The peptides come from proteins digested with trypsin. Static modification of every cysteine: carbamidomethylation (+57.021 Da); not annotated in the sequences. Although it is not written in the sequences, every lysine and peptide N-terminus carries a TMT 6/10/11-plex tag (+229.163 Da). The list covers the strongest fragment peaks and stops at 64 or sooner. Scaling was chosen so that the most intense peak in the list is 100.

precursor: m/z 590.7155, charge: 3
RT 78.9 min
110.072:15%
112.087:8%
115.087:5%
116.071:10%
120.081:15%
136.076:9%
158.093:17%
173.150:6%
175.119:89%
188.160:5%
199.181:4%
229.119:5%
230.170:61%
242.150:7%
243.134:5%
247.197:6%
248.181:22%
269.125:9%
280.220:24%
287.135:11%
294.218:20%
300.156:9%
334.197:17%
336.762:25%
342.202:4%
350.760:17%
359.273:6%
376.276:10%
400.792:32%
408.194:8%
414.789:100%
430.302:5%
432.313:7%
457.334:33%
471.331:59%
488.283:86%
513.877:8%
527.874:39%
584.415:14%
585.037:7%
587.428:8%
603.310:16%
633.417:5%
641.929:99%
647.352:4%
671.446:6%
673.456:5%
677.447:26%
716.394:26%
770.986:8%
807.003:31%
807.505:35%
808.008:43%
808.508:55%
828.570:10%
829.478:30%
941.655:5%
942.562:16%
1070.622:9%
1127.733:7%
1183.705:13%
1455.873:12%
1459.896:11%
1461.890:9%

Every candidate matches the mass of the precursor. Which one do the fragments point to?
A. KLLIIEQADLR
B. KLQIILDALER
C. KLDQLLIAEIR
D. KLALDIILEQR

Answer: B, KLQIILDALER. b and y ions that find a matching peak: 6 for A, 19 for B, 9 for C and 6 for D.

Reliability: 0.99
Assignments: 112.09: R-NH3 immonium, 158.09: y1-NH3, 175.12: y1, 229.12: int LD, 230.17: whole tag, 242.15: int LQ, 243.13: int LE, 287.14: y2-NH3, 294.22: b1++, 300.16: int LDA, 342.20: int ILD, 350.76: b2++, 414.79: b3++, 471.33: b4++, 488.28: y4, 527.87: b5++, 584.42: b6++, 585.04: precursor-NH3+++, 587.43: b1, 603.31: y5, 633.42: b7-NH3++, 641.93: b7++, 677.45: b8++, 716.39: y6, 828.57: b3, 829.48: y7, 941.66: b4, 942.56: y8, 1070.62: y9, 1183.71: y10